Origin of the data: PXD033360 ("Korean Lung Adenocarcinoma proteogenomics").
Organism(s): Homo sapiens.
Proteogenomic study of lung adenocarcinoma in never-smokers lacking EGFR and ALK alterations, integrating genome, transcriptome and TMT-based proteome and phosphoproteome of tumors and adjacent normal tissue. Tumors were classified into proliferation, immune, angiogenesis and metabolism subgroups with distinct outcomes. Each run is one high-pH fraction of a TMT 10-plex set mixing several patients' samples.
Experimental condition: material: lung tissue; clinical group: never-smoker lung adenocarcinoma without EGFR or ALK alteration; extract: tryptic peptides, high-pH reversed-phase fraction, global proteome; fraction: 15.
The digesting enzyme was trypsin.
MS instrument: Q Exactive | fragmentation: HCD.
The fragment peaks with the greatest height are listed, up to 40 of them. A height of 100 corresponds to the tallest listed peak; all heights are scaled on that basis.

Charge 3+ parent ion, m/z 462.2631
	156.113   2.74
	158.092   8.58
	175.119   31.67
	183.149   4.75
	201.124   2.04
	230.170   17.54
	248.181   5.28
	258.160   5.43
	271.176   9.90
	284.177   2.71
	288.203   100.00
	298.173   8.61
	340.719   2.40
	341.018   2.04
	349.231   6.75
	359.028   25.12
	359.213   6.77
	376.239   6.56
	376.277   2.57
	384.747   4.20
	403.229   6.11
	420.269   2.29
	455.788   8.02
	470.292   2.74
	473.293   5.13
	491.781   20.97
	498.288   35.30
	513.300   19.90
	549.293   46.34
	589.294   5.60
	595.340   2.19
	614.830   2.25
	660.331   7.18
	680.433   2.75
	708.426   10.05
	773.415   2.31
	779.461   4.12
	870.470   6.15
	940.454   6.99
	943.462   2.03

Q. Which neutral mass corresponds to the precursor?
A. The neutral mass is 1383.767 Da, from (m/z − 1.00728) × 3.

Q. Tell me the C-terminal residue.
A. Arginine (R)

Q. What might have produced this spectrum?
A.
- [+229.1629]-ERPLAADDLR 99%

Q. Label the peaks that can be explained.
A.
y1: 175.119
y2: 288.203
y3: 403.229
y5: 589.294
y6: 660.331
y7: 773.415
y8: 870.470
b1: 359.213
b2 2+: 258.160
b7 2+: 491.781
b8 2+: 549.293
y1-NH3: 158.092
y2-NH3: 271.176
b2-NH3: 498.288
b3-NH3: 595.340
b3-NH3 2+: 298.173
b4-NH3: 708.426
b5-NH3: 779.461
cleaved tag: 230.170

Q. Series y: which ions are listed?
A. y1, y2, y3, y5, y6, y7 and y8.